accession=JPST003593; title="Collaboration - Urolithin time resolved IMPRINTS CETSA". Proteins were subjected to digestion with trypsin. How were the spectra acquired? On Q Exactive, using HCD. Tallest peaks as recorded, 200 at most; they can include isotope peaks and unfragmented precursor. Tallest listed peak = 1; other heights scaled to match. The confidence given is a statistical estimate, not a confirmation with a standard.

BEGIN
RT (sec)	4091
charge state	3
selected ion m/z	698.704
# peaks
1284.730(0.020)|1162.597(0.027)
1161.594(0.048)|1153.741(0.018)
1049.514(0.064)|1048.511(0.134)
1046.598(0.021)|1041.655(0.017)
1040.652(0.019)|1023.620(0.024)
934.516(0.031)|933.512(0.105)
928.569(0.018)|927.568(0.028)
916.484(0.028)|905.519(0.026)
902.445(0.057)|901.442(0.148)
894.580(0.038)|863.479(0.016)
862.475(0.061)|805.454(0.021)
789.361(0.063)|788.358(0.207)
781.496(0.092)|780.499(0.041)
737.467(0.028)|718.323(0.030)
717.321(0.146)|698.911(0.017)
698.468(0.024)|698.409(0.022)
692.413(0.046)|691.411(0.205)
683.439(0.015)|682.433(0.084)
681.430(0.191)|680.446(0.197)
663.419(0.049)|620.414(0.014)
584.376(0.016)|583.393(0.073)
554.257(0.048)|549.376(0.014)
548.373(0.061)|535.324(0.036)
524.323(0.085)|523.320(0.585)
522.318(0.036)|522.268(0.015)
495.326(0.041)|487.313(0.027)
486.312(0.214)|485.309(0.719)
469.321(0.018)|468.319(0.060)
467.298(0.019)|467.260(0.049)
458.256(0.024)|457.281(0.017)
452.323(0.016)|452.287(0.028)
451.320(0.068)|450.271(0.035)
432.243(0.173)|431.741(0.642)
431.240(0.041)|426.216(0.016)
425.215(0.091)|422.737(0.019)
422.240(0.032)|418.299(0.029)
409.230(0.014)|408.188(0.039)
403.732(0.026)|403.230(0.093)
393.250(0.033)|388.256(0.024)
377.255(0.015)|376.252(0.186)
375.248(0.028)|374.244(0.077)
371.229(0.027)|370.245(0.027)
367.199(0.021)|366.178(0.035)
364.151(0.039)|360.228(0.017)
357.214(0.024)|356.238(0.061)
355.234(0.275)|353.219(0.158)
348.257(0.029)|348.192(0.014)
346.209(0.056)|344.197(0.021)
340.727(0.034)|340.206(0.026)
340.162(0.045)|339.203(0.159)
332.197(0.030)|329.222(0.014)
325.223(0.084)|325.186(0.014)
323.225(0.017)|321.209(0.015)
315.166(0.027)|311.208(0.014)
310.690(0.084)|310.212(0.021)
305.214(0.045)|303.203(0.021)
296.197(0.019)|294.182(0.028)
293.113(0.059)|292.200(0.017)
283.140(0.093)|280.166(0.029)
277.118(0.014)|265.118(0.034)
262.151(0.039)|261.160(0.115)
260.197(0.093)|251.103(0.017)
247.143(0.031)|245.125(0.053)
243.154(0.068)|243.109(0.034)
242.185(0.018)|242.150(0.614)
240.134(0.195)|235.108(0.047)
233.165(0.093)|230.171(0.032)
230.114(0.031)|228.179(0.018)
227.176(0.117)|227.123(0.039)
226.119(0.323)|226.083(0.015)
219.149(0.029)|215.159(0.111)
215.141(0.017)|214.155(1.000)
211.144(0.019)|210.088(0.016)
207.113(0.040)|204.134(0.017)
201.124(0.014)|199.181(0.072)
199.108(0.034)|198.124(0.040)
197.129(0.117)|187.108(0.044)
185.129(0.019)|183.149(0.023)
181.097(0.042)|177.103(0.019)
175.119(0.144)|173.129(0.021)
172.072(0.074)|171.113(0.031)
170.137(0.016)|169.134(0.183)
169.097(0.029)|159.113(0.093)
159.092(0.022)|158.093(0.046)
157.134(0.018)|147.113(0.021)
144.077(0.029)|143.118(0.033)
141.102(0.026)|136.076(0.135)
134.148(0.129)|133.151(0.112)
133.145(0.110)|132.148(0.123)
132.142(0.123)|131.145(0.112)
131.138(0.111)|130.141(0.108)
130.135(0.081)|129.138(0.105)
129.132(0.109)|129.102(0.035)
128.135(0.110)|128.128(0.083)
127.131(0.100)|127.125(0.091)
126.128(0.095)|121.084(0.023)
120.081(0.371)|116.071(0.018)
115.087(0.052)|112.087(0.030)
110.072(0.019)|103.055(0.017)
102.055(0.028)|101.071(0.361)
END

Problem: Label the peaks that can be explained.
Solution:
imm. E	102.06
imm. R-NH3	112.09
imm. F	120.08
imm. F iso1	121.08
reporter	126.13
reporter	127.13
reporter	127.13
reporter	128.13
reporter	128.14
reporter	129.13
reporter	129.14
reporter	130.14
reporter	130.14
reporter	131.14
reporter	131.15
reporter	132.14
reporter	132.15
reporter	133.15
reporter	133.15
reporter	134.15
imm. Y	136.08
y1-NH3	158.09
y1	175.12
internal-GAL	242.15
internal-ANG	243.11
internal-GAL iso1	243.15
y2-NH3	245.13
y2	262.15
internal-PAN	283.14
whole tag	305.21
internal-ALF	332.20
internal-PANG	340.16
internal-LAY	348.19
a1	348.26
internal-AYE	364.15
internal-LFL	374.24
internal-LFL iso1	375.25
b1	376.25
b1 iso1	377.26
y3-NH3	408.19
y3	425.22
y3 iso1	426.22
a2	495.33
b2	523.32
b2 iso1	524.32
y4	554.26
a4	663.42
b4	691.41
b4 iso1	692.41
y5	717.32
y5 iso1	718.32
y6	788.36
y6 iso1	789.36
b5	805.45
b6	862.48
b6 iso1	863.48
y7	901.44
y7 iso1	902.45
a7	905.52
b7-NH3	916.48
b7	933.51
b7 iso1	934.52
b8	1046.60
y8	1048.51
y8 iso1	1049.51
y9	1161.59
y9 iso1	1162.60

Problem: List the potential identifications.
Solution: (+304.21)-AFPANGALFLAYEYSR
Estimated probability: 99%

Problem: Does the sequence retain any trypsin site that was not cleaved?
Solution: No missed cleavages.

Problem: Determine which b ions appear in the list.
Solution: b1, b2, b4, b5, b6, b7 and b8.

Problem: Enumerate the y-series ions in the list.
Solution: y1, y2, y3, y4, y5, y6, y7, y8 and y9.

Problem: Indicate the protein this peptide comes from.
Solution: Mitochondrial ornithine transporter 1 (SLC25A15, Q9Y619), residues 276 to 291.